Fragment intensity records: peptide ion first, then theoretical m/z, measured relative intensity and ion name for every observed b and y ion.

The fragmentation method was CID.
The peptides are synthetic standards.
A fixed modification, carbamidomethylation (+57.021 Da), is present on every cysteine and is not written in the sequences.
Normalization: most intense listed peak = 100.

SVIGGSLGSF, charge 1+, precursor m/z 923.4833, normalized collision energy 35
#1 MZ=253.12|INT=1 y2
#2 MZ=300.19|INT=1 b3
#3 MZ=310.14|INT=1 y3
#4 MZ=357.21|INT=2 b4
#5 MZ=414.23|INT=3 b5
#6 MZ=423.22|INT=10 y4
#7 MZ=501.27|INT=8 b6
#8 MZ=510.26|INT=18 y5
#9 MZ=567.28|INT=19 y6
#10 MZ=614.35|INT=30 b7
#11 MZ=624.30|INT=77 y7
#12 MZ=671.37|INT=18 b8
#13 MZ=737.38|INT=100 y8
#14 MZ=758.40|INT=66 b9
#15 MZ=836.45|INT=1 y9

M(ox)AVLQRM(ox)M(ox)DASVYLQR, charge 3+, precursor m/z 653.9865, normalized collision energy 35
#1 MZ=219.08|INT=8 b2
#2 MZ=290.17|INT=3 y4^2
#3 MZ=303.18|INT=3 y2
#4 MZ=318.15|INT=19 b3
#5 MZ=358.20|INT=1 b6^2
#6 MZ=383.22|INT=1 y6^2
#7 MZ=416.26|INT=6 y3
#8 MZ=418.73|INT=1 y7^2
#9 MZ=431.23|INT=4 b4
#10 MZ=476.25|INT=3 y8^2
#11 MZ=505.24|INT=6 b8^2
#12 MZ=549.77|INT=5 y9^2
#13 MZ=559.29|INT=4 b5
#14 MZ=562.75|INT=19 b9^2
#15 MZ=579.32|INT=24 y4
#16 MZ=598.27|INT=25 b10^2
#17 MZ=623.28|INT=11 y10^2
#18 MZ=641.78|INT=21 b11^2
#19 MZ=678.39|INT=12 y5
#20 MZ=691.32|INT=6 b12^2
#21 MZ=701.33|INT=18 y11^2
#22 MZ=715.39|INT=3 b6
#23 MZ=765.36|INT=55 y12^2
#24 MZ=765.43|INT=55 y6
#25 MZ=772.85|INT=5 b13^2
#26 MZ=821.91|INT=100 y13^2
#27 MZ=829.39|INT=5 b14^2
#28 MZ=836.46|INT=7 y7
#29 MZ=862.43|INT=7 b7
#30 MZ=871.44|INT=55 y14^2
#31 MZ=893.42|INT=4 b15^2
#32 MZ=906.96|INT=10 y15^2
#33 MZ=951.49|INT=5 y8
#34 MZ=1009.46|INT=1 b8
#35 MZ=1098.52|INT=2 y9
#36 MZ=1124.49|INT=1 b9
#37 MZ=1195.53|INT=1 b10
#38 MZ=1245.56|INT=1 y10
#39 MZ=1282.56|INT=1 b11
#40 MZ=1381.63|INT=1 b12

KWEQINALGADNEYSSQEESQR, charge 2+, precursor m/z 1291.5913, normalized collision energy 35
#1 MZ=390.21|INT=9 y3
#2 MZ=444.22|INT=9 b3
#3 MZ=519.25|INT=19 y4
#4 MZ=572.28|INT=5 b4
#5 MZ=648.29|INT=15 y5
#6 MZ=685.37|INT=18 b5
#7 MZ=735.35|INT=1 b13^2
#8 MZ=736.30|INT=1 y12^2
#9 MZ=776.35|INT=11 y6
#10 MZ=799.41|INT=13 b6
#11 MZ=800.33|INT=5 y14^2
#12 MZ=860.40|INT=1 b15^2
#13 MZ=863.39|INT=37 y7
#14 MZ=870.45|INT=22 b7
#15 MZ=892.39|INT=1 y16^2
#16 MZ=949.41|INT=8 y17^2
#17 MZ=950.42|INT=73 y8
#18 MZ=983.53|INT=62 b8
#19 MZ=1040.55|INT=14 b9
#20 MZ=1069.98|INT=5 y19^2
#21 MZ=1096.99|INT=2 b19^2
#22 MZ=1111.59|INT=23 b10
#23 MZ=1113.48|INT=66 y9
#24 MZ=1134.50|INT=4 y20^2
#25 MZ=1140.51|INT=1 b20^2
#26 MZ=1204.54|INT=1 b21^2
#27 MZ=1226.62|INT=100 b11
#28 MZ=1227.54|INT=89 y21^2
#29 MZ=1242.52|INT=25 y10

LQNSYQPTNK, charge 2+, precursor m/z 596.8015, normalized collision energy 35
#1 MZ=242.15|INT=28 b2
#2 MZ=261.16|INT=3 y2
#3 MZ=294.16|INT=1 y5^2
#4 MZ=356.19|INT=6 b3
#5 MZ=362.20|INT=2 y3
#6 MZ=375.69|INT=1 y6^2
#7 MZ=419.21|INT=1 y7^2
#8 MZ=443.22|INT=7 b4
#9 MZ=459.26|INT=99 y4
#10 MZ=476.23|INT=3 y8^2
#11 MZ=540.26|INT=9 y9^2
#12 MZ=587.31|INT=30 y5
#13 MZ=606.29|INT=7 b5
#14 MZ=734.35|INT=39 b6
#15 MZ=750.38|INT=22 y6
#16 MZ=831.40|INT=1 b7
#17 MZ=837.41|INT=20 y7
#18 MZ=932.45|INT=3 b8
#19 MZ=951.45|INT=100 y8
#20 MZ=1046.49|INT=3 b9
#21 MZ=1079.51|INT=1 y9

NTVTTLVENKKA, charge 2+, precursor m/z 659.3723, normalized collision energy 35
#1 MZ=216.10|INT=17 b2
#2 MZ=218.15|INT=10 y2
#3 MZ=315.17|INT=17 b3
#4 MZ=346.24|INT=6 y3
#5 MZ=401.25|INT=1 y7^2
#6 MZ=416.21|INT=10 b4
#7 MZ=451.77|INT=3 y8^2
#8 MZ=460.29|INT=26 y4
#9 MZ=502.29|INT=16 y9^2
#10 MZ=517.26|INT=2 b5
#11 MZ=550.80|INT=3 b10^2
#12 MZ=551.83|INT=55 y10^2
#13 MZ=589.33|INT=42 y5
#14 MZ=602.35|INT=13 y11^2
#15 MZ=614.85|INT=31 b11^2
#16 MZ=630.35|INT=8 b6
#17 MZ=688.40|INT=52 y6
#18 MZ=729.41|INT=8 b7
#19 MZ=801.48|INT=33 y7
#20 MZ=858.46|INT=7 b8
#21 MZ=902.53|INT=45 y8
#22 MZ=972.50|INT=2 b9
#23 MZ=1003.58|INT=100 y9
#24 MZ=1100.59|INT=11 b10
#25 MZ=1102.65|INT=26 y10
#26 MZ=1203.69|INT=1 y11

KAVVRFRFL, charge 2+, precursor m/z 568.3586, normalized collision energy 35
#1 MZ=200.14|INT=6 b2
#2 MZ=279.17|INT=9 y2
#3 MZ=299.21|INT=5 b3
#4 MZ=351.23|INT=2 b6^2
#5 MZ=398.28|INT=11 b4
#6 MZ=419.26|INT=10 y6^2
#7 MZ=429.28|INT=100 b7^2
#8 MZ=435.27|INT=12 y3
#9 MZ=468.79|INT=14 y7^2
#10 MZ=504.31|INT=38 y8^2
#11 MZ=554.38|INT=49 b5
#12 MZ=582.34|INT=28 y4
#13 MZ=701.45|INT=10 b6
#14 MZ=738.44|INT=4 y5
#15 MZ=837.51|INT=7 y6
#16 MZ=857.55|INT=5 b7
#17 MZ=936.58|INT=5 y7
#18 MZ=1004.62|INT=25 b8
#19 MZ=1007.61|INT=27 y8

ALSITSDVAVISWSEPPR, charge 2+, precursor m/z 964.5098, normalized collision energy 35
#1 MZ=272.16|INT=1 b3
#2 MZ=272.17|INT=1 y2
#3 MZ=369.22|INT=53 y3
#4 MZ=385.24|INT=1 b4
#5 MZ=486.29|INT=2 b5
#6 MZ=498.27|INT=14 y4
#7 MZ=571.30|INT=1 y10^2
#8 MZ=573.32|INT=1 b6
#9 MZ=585.30|INT=19 y5
#10 MZ=678.35|INT=1 y12^2
#11 MZ=688.35|INT=4 b7
#12 MZ=771.38|INT=38 y6
#13 MZ=772.39|INT=7 y14^2
#14 MZ=787.42|INT=6 b8
#15 MZ=828.93|INT=2 y15^2
#16 MZ=858.41|INT=100 y7
#17 MZ=858.46|INT=100 b9
#18 MZ=872.45|INT=2 y16^2
#19 MZ=957.53|INT=1 b10
#20 MZ=971.49|INT=45 y8
#21 MZ=1070.56|INT=54 y9
#22 MZ=1070.61|INT=54 b11
#23 MZ=1141.60|INT=33 y10
#24 MZ=1157.64|INT=15 b12
#25 MZ=1240.67|INT=7 y11
#26 MZ=1343.72|INT=5 b13
#27 MZ=1355.70|INT=4 y12
#28 MZ=1430.75|INT=11 b14
#29 MZ=1442.73|INT=5 y13
#30 MZ=1543.78|INT=5 y14
#31 MZ=1559.80|INT=32 b15
#32 MZ=1656.85|INT=1 b16
#33 MZ=1656.86|INT=1 y15
#34 MZ=1743.89|INT=1 y16
#35 MZ=1753.90|INT=1 b17

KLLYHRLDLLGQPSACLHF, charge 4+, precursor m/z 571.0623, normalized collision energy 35
#1 MZ=166.09|INT=1 y1
#2 MZ=178.14|INT=1 b3^2
#3 MZ=219.14|INT=1 b5^3
#4 MZ=242.19|INT=1 b2
#5 MZ=271.17|INT=1 b6^3
#6 MZ=288.63|INT=1 y4^2
#7 MZ=303.15|INT=1 y2
#8 MZ=308.86|INT=1 b7^3
#9 MZ=324.15|INT=1 y5^2
#10 MZ=328.20|INT=1 b5^2
#11 MZ=347.21|INT=1 b8^3
#12 MZ=355.27|INT=1 b3
#13 MZ=367.67|INT=1 y6^2
#14 MZ=384.90|INT=1 b9^3
#15 MZ=406.25|INT=3 b6^2
#16 MZ=416.19|INT=74 y7^2
#17 MZ=416.23|INT=74 y3
#18 MZ=422.60|INT=2 b10^3
#19 MZ=441.60|INT=6 b11^3
#20 MZ=462.79|INT=1 b7^2
#21 MZ=480.22|INT=1 y8^2
#22 MZ=484.29|INT=1 b12^3
#23 MZ=508.73|INT=1 y9^2
#24 MZ=516.64|INT=5 b13^3
#25 MZ=518.33|INT=1 b4
#26 MZ=520.31|INT=3 b8^2
#27 MZ=542.95|INT=2 y14^3
#28 MZ=576.26|INT=4 y4
#29 MZ=588.64|INT=1 y15^3
#30 MZ=621.82|INT=1 y11^2
#31 MZ=622.67|INT=2 b16^3
#32 MZ=633.39|INT=8 b10^2
#33 MZ=647.30|INT=14 y5
#34 MZ=655.39|INT=1 b5
#35 MZ=660.37|INT=1 b17^3
#36 MZ=661.90|INT=14 b11^2
#37 MZ=679.33|INT=1 y12^2
#38 MZ=680.69|INT=1 y17^3
#39 MZ=718.38|INT=2 y18^3
#40 MZ=725.93|INT=100 b12^2
#41 MZ=734.33|INT=3 y6
#42 MZ=811.49|INT=4 b6
#43 MZ=817.97|INT=1 b14^2
#44 MZ=831.38|INT=23 y7
#45 MZ=853.49|INT=1 b15^2
#46 MZ=882.45|INT=1 y15^2
#47 MZ=924.58|INT=1 b7
#48 MZ=933.51|INT=1 b16^2
#49 MZ=959.44|INT=1 y8
#50 MZ=1016.46|INT=1 y9
#51 MZ=1039.60|INT=1 b8
#52 MZ=1129.55|INT=1 y10
#53 MZ=1152.69|INT=1 b9
#54 MZ=1322.79|INT=1 b11